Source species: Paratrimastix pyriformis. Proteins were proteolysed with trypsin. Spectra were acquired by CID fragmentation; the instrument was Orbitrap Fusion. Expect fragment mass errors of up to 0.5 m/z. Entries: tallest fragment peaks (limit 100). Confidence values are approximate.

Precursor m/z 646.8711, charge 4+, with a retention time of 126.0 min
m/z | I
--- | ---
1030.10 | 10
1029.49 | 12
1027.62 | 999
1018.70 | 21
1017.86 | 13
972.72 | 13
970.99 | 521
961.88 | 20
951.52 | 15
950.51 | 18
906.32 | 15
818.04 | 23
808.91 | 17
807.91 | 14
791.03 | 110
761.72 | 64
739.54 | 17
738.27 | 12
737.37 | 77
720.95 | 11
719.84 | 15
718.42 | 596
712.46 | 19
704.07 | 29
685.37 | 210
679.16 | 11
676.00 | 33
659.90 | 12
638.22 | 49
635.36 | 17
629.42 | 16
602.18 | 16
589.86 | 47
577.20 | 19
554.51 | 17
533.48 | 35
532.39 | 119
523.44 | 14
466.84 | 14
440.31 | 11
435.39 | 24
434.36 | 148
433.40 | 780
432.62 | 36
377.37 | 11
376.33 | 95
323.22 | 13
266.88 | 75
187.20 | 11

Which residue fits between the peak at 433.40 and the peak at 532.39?
The spacing comes out at 98.99. That corresponds to valine (V), residue mass 99.07.

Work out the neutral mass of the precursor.
Applying (m/z − 1.00728) × 4 yields 2583.455 Da.

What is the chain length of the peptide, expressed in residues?
Number of residues: 22.

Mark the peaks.
- 376.33: y(1)
- 433.40: y(2)
- 532.39: y(3)
- 266.88: y(3)^2+
- 761.72: y(12)^2+
- 818.04: y(13)^2+
- 791.03: y(20)^3+
- 970.99: b(18)^2+
- 685.37: b(19)^3+
- 718.42: b(20)^3+
- 737.37: b(21)^3+
- 377.37: y(1) iso1
- 434.36: y(2) iso1
- 533.48: y(3) iso1

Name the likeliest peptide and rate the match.
TLTAIHEAILDDIAHPVEIVGK[+229.1629] [0.99]

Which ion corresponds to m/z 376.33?
m/z 376.33 is y(1): the last residue (K), charge 1+.